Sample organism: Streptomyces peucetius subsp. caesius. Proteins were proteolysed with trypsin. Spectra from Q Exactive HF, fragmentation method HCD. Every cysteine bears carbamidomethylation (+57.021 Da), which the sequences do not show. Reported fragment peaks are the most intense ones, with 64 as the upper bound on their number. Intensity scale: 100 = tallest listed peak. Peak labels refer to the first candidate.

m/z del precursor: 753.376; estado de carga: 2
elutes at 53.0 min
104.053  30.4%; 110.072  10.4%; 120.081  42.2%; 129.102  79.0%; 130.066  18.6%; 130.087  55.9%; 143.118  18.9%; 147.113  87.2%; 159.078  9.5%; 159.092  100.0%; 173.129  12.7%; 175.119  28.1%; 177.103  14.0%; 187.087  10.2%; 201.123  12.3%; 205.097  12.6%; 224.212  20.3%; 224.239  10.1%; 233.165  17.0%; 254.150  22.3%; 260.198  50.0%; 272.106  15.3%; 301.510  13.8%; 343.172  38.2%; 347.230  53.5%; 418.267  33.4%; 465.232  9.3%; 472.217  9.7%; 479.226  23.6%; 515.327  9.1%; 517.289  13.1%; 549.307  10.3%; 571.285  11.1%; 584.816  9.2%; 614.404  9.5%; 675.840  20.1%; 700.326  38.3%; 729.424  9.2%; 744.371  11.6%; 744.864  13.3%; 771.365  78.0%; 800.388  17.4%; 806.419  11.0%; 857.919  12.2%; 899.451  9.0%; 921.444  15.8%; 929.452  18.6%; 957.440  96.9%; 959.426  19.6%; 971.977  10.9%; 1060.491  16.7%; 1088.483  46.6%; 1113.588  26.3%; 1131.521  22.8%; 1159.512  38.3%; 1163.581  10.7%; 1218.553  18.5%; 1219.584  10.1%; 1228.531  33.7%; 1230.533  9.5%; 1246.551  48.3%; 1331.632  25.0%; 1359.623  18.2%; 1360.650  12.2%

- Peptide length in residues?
  13 amino acid residues.

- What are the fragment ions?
  147.11,y1
260.20,y2
347.23,y3
418.27,y4
549.31,y5
806.42,y7
1163.58,y10
343.17,b3
472.22,b4
571.29,b5
700.33,b6
771.37,b7
957.44,b8
479.23,b8^2
1088.48,b9
1159.51,b10
1246.55,b11
1359.62,b12
129.10,y1-H2O
130.09,y1-NH3
1331.63,y12-H2O
1228.53,b11-H2O
929.45,a8
1060.49,a9
1131.52,a10
1218.55,a11
744.37,precursor-H2O^2
744.86,precursor-NH3^2
159.08,int. AS
173.13,int. SL-CO
201.12,int. SL
104.05,immonium M
159.09,immonium W

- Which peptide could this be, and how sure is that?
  {"RADEVEAWMASLK": 0.99}

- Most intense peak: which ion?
  That's immonium W at m/z 159.092, in other words the immonium ion of tryptophan.

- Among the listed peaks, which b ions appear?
  b3, b4, b5, b6, b7, b8, b9, b10, b11 and b12.

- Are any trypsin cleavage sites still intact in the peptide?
  1, after R1.

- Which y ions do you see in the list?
  y1, y2, y3, y4, y5, y7 and y10.